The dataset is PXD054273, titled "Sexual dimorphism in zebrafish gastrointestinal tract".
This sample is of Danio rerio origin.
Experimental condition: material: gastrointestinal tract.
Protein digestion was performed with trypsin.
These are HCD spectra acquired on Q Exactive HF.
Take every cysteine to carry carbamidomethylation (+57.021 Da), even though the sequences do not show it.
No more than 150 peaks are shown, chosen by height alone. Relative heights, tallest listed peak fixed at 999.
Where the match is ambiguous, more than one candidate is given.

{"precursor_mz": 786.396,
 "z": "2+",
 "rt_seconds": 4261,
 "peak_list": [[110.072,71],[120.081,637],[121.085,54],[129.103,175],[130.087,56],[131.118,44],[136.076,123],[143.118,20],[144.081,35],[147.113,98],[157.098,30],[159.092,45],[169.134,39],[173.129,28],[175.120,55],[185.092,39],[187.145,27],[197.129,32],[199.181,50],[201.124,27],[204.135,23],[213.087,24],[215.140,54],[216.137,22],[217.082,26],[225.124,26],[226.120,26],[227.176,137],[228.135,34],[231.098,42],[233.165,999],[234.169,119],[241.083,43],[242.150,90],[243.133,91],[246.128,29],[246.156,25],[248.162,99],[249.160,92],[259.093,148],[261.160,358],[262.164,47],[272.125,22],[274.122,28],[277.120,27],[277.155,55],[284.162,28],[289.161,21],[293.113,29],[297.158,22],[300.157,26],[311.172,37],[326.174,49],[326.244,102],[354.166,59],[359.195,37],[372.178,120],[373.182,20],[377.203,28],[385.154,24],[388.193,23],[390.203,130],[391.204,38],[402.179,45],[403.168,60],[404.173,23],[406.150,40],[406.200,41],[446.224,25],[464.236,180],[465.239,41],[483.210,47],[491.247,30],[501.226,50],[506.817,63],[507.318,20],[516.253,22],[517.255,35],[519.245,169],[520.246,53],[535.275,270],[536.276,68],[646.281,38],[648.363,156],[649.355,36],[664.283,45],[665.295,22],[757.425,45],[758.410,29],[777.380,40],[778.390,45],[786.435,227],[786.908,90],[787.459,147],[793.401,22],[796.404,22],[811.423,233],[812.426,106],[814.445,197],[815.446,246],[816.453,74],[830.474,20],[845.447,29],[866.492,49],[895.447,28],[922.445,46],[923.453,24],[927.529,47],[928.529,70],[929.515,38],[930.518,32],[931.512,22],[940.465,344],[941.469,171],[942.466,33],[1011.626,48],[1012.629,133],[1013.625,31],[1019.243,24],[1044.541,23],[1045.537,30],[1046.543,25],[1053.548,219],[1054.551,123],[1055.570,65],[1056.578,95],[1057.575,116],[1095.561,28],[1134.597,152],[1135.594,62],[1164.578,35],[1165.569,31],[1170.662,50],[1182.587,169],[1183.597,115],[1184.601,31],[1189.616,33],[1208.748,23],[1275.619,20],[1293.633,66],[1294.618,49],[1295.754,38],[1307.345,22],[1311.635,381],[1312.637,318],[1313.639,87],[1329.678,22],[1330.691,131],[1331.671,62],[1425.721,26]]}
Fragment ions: {"120.081": "immonium F", "121.085": "immonium F+i", "129.103": "y1-H2O", "130.087": "y1-NH3", "136.076": "immonium Y", "147.113": "y1", "213.087": "internal ET-H2O", "215.140": "internal IE-CO", "217.082": "internal SE", "225.124": "internal IE-H2O", "231.098": "internal ET", "233.165": "a2", "234.169": "a2+i", "241.083": "internal EE-H2O", "243.133": "internal IE", "248.162": "y2", "249.160": "internal YI-CO", "259.093": "internal EE", "261.160": "b2", "262.164": "b2+i", "277.155": "internal YI", "293.113": "internal EY", "354.166": "internal IEE-H2O", "359.195": "y3-H2O", "372.178": "internal IEE", "373.182": "internal IEE+i", "377.203": "y3", "390.203": "b3", "391.204": "b3+i", "406.200": "internal IEY", "446.224": "y4-H2O", "464.236": "y4", "465.239": "y4+i", "519.245": "b4", "520.246": "b4+i", "535.275": "y5", "536.276": "y5+i", "648.363": "y6", "793.401": "y7-H2O", "811.423": "y7", "812.426": "y7+i", "922.445": "y8-H2O", "923.453": "y8-H2O+i", "940.465": "y8", "941.469": "y8+i", "942.466": "y8+2i", "1053.548": "y9", "1054.551": "y9+i", "1164.578": "y10-H2O", "1182.587": "y10", "1183.597": "y10+i", "1184.601": "y10+2i", "1293.633": "y11-H2O", "1294.618": "y11-NH3", "1311.635": "y11", "1312.637": "y11+i", "1313.639": "y11+2i"}
Peptide call: FIEEIEYIASETK
How sure: secure
PTMs: none; Share of listed intensity explained: 61%; Protein match: Integrin alpha-1 isoform X1 (itga1, A0A8M9QKV2); Residues: 320-332; Neutral mass: 1570.777 Da